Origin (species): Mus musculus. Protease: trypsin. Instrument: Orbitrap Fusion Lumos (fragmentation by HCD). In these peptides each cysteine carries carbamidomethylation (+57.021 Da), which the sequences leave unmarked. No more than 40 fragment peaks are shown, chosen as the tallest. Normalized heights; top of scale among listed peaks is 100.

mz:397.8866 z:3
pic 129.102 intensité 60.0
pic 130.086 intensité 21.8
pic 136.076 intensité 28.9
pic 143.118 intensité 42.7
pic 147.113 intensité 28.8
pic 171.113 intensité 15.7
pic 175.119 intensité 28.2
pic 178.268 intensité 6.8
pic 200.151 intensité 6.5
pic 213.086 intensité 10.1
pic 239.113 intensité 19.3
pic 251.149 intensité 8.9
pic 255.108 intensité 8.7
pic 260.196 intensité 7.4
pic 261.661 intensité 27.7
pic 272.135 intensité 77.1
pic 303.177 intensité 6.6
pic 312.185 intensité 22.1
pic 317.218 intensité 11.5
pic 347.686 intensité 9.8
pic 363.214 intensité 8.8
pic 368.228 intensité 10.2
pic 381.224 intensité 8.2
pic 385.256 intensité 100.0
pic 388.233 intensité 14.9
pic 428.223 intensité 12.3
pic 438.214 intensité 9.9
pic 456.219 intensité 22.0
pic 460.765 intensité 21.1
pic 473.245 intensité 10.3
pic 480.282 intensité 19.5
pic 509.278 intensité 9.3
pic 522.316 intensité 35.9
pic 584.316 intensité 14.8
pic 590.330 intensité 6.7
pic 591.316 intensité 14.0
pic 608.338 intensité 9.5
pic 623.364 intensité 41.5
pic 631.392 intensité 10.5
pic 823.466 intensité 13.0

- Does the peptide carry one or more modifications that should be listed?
  Nope.

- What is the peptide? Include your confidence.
  RDPSKQYGLK
Reliability: firm, 99%

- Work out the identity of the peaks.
  129.102 [y(1)-H2O], 130.086 [y(1)-NH3], 136.076 [imm. Y], 147.113 [y(1)], 255.108 [b(2)-NH3], 260.196 [y(2)], 272.135 [b(2)], 317.218 [y(3)], 347.686 [b(6)-H2O++], 428.223 [a(4)], 456.219 [b(4)], 460.765 [y(8)++], 480.282 [y(4)], 509.278 [y(9)-H2O++], 584.316 [b(5)], 591.316 [y(5)-NH3], 608.338 [y(5)], 823.466 [y(7)]

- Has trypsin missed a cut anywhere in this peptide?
  2 found, after R1 and K5.